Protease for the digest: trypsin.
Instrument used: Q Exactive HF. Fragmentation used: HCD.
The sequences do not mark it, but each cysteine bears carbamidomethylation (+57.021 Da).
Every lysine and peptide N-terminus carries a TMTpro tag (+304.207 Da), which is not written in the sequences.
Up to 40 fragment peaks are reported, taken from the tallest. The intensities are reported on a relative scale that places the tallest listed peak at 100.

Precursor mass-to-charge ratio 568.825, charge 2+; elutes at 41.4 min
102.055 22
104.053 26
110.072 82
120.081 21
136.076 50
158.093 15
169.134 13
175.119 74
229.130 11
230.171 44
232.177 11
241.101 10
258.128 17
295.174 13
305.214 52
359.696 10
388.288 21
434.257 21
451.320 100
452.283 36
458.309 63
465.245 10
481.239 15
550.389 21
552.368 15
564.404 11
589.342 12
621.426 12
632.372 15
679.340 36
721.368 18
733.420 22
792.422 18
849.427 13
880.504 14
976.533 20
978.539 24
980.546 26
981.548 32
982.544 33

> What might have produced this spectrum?
CVDLVAR
Confidence in the match: confident
Close rivals: none in contention

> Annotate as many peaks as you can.
175.119: y1
458.309: y4
305.214: cleaved tag
679.340: b3
792.422: b4
158.093: y1-NH3
229.130: y2-NH3
465.245: b1

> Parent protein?
DJ-1 protein homolog E (DJ1E, Q9ZV19), residues 104 to 110 (not unique: other genes encoding it, 3).